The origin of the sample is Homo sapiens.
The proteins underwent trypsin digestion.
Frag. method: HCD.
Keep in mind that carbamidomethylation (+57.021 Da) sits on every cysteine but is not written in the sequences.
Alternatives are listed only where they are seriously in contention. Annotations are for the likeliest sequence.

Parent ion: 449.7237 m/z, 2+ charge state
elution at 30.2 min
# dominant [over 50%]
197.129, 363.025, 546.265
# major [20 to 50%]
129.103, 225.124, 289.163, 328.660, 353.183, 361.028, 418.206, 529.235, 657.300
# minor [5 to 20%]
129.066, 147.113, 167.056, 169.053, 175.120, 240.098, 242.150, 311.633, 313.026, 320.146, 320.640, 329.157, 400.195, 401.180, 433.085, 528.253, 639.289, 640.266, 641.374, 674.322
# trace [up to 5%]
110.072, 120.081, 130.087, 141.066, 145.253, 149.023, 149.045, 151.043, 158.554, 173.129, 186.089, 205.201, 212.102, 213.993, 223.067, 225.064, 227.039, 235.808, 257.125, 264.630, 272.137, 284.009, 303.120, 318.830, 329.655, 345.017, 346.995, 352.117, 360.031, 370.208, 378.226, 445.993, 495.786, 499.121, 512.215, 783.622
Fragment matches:
* 175.120 = y(1)
* 197.129 = a(2)
* 225.124 = b(2)
* 242.150 = int. LQ
* 257.125 = int. QQ
* 264.630 = y(4)-H2O^2
* 272.137 = y(2)-NH3
* 289.163 = y(2)
* 328.660 = y(5)-H2O^2
* 353.183 = b(3)
* 370.208 = int. LQQ
* 400.195 = y(3)-H2O
* 401.180 = y(3)-NH3
* 418.206 = y(3)
* 528.253 = y(4)-H2O
* 529.235 = y(4)-NH3
* 546.265 = y(4)
* 657.300 = y(5)-NH3
* 674.322 = y(5)
Call: [Gln->pyro-Glu]-QLQQENR [almost certain, 99%]
Theoretical neutral mass: 897.4304 Da
Mass error: +2.7 ppm
Intensity explained: 52%
Bonds covered: 5 of 6
Protein's organism: Homo sapiens
Stretches of unproven order: Q1-L2